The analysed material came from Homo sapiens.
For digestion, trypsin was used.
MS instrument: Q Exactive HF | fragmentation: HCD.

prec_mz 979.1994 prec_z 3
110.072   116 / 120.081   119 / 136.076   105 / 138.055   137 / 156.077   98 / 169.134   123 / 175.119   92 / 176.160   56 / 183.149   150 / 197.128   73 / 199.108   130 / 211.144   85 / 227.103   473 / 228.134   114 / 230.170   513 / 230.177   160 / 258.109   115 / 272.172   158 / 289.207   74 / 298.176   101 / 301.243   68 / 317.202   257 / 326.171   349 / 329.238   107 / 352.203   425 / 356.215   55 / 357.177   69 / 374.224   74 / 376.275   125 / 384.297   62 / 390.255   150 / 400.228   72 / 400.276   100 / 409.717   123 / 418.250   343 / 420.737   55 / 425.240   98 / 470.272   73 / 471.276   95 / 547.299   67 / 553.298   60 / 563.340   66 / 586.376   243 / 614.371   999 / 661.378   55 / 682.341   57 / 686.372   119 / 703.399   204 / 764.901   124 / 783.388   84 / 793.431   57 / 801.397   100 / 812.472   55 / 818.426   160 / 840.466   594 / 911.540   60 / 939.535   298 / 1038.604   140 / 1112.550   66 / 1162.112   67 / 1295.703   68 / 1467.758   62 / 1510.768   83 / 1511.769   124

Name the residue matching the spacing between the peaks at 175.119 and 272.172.
The peaks are 97.053 apart, matching proline (P) with residue mass 97.053.

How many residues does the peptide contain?
Length: 24 residues.

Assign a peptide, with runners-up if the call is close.
[TMT6plex]-STPVPEVVQELPLTSPVDDFRQPR (confidence 99%)

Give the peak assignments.
imm(F)	120.081
internal PV-CO	169.134
y1	175.119
internal LP-CO	183.149
internal PV	197.128
internal TP	199.108
internal LP	211.144
internal PE	227.103
internal VQ	228.134
tag ion	230.170
internal QE	258.109
y2	272.172
a1	289.207
internal TPV	298.176
b1	317.202
internal VPE	326.171
y5^2	352.203
internal VQE	357.177
a2	390.255
y3	400.228
y6^2	409.717
b2	418.250
internal VPEV	425.240
internal PEVVQ	553.298
a4	586.376
b4	614.371
internal PEVVQE	682.341
y5-NH3	686.372
y5	703.399
y6-NH3	801.397
a6	812.472
y6	818.426
b6	840.466
a7	911.540
b7	939.535
b8	1038.604
y9-NH3	1112.550
b10	1295.703
y13-NH3	1510.768
y13-NH3+i	1511.769

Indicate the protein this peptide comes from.
Occludin (OCLN, Q16625), residues 344 to 367.